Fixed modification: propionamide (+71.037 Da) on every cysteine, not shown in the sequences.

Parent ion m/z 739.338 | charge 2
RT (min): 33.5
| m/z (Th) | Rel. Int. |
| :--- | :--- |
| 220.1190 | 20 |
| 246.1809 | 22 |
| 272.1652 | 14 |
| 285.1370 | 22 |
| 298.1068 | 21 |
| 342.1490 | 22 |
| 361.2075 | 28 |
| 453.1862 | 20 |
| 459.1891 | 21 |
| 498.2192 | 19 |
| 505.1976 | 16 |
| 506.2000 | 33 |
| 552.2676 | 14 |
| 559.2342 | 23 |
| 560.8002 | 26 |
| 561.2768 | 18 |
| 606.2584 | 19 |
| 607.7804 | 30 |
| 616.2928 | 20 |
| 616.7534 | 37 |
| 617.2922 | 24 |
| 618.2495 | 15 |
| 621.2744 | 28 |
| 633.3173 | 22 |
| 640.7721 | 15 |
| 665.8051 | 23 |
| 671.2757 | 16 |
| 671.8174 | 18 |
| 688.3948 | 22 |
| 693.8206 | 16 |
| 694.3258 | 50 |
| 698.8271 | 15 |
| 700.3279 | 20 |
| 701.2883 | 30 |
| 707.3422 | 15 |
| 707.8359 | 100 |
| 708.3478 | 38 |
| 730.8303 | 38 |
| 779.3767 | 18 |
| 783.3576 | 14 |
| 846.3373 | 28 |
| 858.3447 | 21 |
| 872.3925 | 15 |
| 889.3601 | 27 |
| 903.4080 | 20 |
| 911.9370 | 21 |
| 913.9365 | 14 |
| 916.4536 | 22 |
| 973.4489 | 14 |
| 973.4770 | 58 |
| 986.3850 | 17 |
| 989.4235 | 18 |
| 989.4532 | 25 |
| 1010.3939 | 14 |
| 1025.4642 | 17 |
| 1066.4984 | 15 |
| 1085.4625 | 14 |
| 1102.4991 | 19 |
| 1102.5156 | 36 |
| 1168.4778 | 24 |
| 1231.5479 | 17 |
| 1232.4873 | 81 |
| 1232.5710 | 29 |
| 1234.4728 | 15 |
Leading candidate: M(+15.99)VEEGHFAAEDVK (99%)
Molecular formula: C63H96N16O23S | Calculated monoisotopic mass: 1476.6555 Da | Backbone bonds with an ion: 9 of 12 | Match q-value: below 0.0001 | Protein match: Spectrin alpha chain, non-erythrocytic 1 (SPTAN1, Q13813) | Residues: 850-862 | Taxon: Homo sapiens | Precursor neutral mass: 1476.661 Da | Peptide ends: one end was not made by the enzyme | Order taken from the database: H6-F7, A9-E10, V12-K13
Fragment ions:
246.18 → y2+
361.21 → y3+
561.28 → y5+
916.45 → y8+
973.48 → y9+
1102.52 → y10+
1231.55 → y11+
616.29 → y11++
665.81 → y12++
505.20 → b4+
846.34 → b7+
459.19 → b8++
559.23 → b10++
1232.49 → b11+
616.75 → b11++
607.78 → y11-NH3++
498.22 → b5-CH4SO+
730.83 → parent-NH3++

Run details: The sample was prepared from Homo sapiens. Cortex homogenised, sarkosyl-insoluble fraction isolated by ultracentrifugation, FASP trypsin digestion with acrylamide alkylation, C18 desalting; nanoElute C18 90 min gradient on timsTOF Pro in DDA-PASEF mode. Recorded for this sample: material: cerebral cortex; clinical group: Alzheimer disease; extract: sarkosyl-insoluble fraction. Enzymatic digestion was performed using trypsin. For these measurements the instrument was timsTOF Pro.